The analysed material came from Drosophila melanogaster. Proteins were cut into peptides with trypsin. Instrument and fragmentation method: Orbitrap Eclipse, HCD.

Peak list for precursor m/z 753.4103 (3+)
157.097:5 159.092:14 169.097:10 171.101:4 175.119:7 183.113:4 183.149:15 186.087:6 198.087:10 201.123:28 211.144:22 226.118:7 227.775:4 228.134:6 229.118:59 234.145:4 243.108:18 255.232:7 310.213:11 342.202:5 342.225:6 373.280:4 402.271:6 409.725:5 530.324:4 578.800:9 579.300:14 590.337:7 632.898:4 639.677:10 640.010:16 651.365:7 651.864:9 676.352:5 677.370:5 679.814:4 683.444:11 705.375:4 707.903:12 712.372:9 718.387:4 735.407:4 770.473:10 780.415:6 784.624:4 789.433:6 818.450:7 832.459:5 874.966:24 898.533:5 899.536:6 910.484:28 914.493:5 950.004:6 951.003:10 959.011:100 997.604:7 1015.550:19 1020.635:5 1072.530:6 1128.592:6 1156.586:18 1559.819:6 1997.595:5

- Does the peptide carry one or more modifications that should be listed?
  No, none.

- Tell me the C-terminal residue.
  R, that is, arginine.

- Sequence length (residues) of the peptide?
  21 residues long.

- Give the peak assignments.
  175.119: y1 +R; 590.337: y5; 818.450: y7 +ID; 409.725: y7²⁺; 651.365: y12²⁺; 707.903: y13²⁺ +I; 789.433: y14²⁺ +Y; 874.966: y16²⁺ +GN; 910.484: y17²⁺ +A; 959.011: y18²⁺ +P; 639.677: y18³⁺; 1015.550: y19²⁺ +L; 677.370: y19³⁺; 229.118: b2 +VE; 342.202: b3 +L; 1072.530: y10-NH3; 950.004: y18-H2O²⁺; 201.123: a2; 157.097: internal-VG; 169.097: internal-PA; 183.149: internal-LP-CO; 211.144: internal-LP; 226.118: internal-PAG; 243.108: internal-AGN; 640.010: y18³⁺ iso1; 651.864: y12²⁺ iso1

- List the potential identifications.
  VELPAGNYILVGVDIDTTGRR
P(correct): 0.99